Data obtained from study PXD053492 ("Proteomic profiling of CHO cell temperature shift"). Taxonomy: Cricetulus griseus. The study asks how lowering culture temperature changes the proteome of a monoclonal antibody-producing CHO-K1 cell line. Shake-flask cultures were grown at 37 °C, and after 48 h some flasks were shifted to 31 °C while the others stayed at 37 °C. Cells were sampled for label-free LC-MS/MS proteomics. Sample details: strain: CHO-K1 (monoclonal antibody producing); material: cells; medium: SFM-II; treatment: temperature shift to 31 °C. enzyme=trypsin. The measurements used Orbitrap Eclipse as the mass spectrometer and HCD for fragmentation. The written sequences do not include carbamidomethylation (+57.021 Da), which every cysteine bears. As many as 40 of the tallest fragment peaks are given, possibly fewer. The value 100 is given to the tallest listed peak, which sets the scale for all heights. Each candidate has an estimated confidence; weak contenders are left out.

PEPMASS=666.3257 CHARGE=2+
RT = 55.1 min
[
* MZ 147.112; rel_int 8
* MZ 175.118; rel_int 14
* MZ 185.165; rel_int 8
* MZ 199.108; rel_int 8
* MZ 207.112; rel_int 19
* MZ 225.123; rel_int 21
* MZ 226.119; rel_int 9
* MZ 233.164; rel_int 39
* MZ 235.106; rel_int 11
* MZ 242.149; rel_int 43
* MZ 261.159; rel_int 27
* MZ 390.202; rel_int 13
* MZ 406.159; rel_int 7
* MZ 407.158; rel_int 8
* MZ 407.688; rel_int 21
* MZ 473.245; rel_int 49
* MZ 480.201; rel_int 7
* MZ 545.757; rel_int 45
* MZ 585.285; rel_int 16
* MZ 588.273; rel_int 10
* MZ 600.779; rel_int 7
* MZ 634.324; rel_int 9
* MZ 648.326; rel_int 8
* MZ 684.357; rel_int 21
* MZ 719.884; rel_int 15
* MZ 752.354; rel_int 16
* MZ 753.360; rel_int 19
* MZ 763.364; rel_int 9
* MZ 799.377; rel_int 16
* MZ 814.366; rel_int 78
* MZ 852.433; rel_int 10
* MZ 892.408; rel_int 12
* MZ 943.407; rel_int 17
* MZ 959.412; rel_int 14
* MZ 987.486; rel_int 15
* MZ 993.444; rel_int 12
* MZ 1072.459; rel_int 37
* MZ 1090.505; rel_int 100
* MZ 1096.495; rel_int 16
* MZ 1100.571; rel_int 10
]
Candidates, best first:
#1 IQPTEEKVDCI (prob. 99%)
Monoisotopic mass: 1330.6439 Da; Error: -5.3 ppm; Explained intensity: 37%; Bond coverage: 7 of 10; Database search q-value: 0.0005; Measured neutral mass: 1330.637 Da; Stretches of unproven order: I1-Q2, K7-V8, D9-C10
Fragment assignments:
| m/z | ion |
|---|---|
| 1090.505 | y9 |
| 545.757 | y9++ |
| 242.149 | b2 |
| 225.123 | b2-NH3 |
| 684.357 | PTEEKV internal |
| 585.285 | PTEEK internal |
| 993.444 | y8 |
| 892.408 | y7 |
| 763.364 | y6 |
| 634.324 | y5 |
| 407.158 | y3 |
| 600.779 | b10++ |
Further peaks fit a co-eluting peptide: LFEEPEDPSNR (2+, m/z 666.80): y1 175.118, b2 261.159, b3 390.202, y4 473.245, y5 588.273, y7 814.366, y8 943.407